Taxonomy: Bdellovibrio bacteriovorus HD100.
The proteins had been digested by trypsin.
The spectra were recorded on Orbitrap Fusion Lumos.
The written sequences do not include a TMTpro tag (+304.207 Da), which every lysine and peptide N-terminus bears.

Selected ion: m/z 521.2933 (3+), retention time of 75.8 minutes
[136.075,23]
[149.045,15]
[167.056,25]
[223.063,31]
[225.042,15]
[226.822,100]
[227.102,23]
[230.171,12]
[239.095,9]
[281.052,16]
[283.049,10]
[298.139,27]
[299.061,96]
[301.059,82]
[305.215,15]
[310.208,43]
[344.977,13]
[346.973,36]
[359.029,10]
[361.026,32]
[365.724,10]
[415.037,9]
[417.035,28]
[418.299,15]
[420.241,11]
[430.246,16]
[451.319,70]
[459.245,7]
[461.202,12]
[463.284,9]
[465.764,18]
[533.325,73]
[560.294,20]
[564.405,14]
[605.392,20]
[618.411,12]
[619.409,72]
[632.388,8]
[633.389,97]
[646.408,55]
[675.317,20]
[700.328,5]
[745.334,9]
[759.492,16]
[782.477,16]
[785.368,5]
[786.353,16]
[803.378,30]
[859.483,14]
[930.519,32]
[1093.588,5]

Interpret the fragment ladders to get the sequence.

The neutral mass is 1560.858 Da for the 3+ precursor at m/z 521.2933.

Here is the y series, read from the C-terminus and starting from water plus a proton (19.018):
y? 459.245: +440.227 = a gap, left open
y? 560.294: +101.049 = T
y? 675.317: +115.023 = D
y? 803.378: +128.061 = Q
Final y -> MH+: 758.49 = a gap, left open

Reading the b ions from the N-terminus, with a proton (1.007) as the start:
b1 418.299: +417.292 = L/I with the terminal +304.21
b2 533.325: +115.026 = D
b3 646.408: +113.083 = L/I
b4 759.492: +113.084 = L/I

These steps get as far as LDLLQDT[440.227], leaving the gaps open. Any L could be I.

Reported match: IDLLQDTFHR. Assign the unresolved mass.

- FHR: calculated 440.228, observed 440.227
Whole peptide: calculated 1560.858 Da, measured 1560.858.

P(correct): 99%
Interpreted peaks: 459.25 y(3) | 560.29 y(4) | 675.32 y(5) | 803.38 y(6) | 418.30 b(1) | 533.33 b(2) | 646.41 b(3) | 759.49 b(4) | 785.37 y(6)-H2O | 786.35 y(6)-NH3 | 618.41 a(3) | 305.22 whole tag
Likely interfering peptide: ASGLPEAYVASLPAK (4+), giving 451.32 y(1) | 463.28 b(2) | 619.41 y(3) | 633.39 b(4) | 859.48 b(6) | 930.52 b(7) | 1093.59 b(8)